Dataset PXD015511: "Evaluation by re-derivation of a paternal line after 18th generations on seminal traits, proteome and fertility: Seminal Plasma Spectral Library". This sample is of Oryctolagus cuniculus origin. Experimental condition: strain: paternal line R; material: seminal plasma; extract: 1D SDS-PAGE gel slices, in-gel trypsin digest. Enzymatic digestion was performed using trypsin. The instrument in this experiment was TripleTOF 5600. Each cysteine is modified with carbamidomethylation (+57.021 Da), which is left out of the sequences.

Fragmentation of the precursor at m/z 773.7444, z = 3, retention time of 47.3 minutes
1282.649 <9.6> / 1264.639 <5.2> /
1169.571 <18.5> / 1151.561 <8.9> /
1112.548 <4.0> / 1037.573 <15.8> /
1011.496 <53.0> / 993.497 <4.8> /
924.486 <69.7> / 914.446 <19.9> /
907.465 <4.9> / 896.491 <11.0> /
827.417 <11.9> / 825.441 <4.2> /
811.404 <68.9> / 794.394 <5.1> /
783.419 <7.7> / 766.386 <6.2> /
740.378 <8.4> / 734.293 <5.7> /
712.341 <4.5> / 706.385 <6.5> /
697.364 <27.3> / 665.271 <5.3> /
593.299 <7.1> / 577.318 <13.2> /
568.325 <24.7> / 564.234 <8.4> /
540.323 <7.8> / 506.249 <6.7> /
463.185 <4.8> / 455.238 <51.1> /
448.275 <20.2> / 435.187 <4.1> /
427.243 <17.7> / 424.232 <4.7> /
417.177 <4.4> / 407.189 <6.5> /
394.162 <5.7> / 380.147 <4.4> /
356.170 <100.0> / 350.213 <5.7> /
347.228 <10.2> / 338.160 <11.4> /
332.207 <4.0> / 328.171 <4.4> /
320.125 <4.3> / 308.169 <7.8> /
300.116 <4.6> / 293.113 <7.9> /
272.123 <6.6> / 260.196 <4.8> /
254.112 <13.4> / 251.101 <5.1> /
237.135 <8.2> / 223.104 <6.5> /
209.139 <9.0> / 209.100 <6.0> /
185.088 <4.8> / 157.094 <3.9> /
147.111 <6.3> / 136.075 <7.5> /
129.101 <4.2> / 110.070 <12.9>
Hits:
  FAHVIENLLLGTPSSYETSLK [very high, 99%]
Modified residues: none | Formula: C106H167N25O33 | Monoisotopic mass: 2318.2158 Da | Mass error: -1.9 ppm | Bond coverage: 18 of 20 | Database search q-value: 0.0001 | Residues whose order the peaks leave open: F1-H3
Peak assignments:
147.11 → y1
260.20 → y2
347.23 → y3
448.28 → y4
577.32 → y5
740.38 → y6
827.42 → y7
914.45 → y8
1011.50 → y9
506.25 → y9++
1112.55 → y10
1169.57 → y11
1282.65 → y12
356.17 → b3
455.24 → b4
568.33 → b5
697.36 → b6
811.40 → b7
924.49 → b8
1037.57 → b9
129.10 → y1-H2O
993.50 → y9-H2O
1151.56 → y11-H2O
1264.64 → y12-H2O
338.16 → b3-H2O
907.47 → b8-NH3
328.17 → a3
427.24 → a4
540.32 → a5
896.49 → a8
209.14 → HV-CO internal
237.14 → HV internal
251.10 → SY internal
254.11 → PSS-H2O internal
272.12 → PSS internal
293.11 → YE internal
308.17 → AHV internal
394.16 → YET internal
435.19 → PSSY internal
665.27 → PSSYET internal
110.07 → imm(H)
136.08 → imm(Y)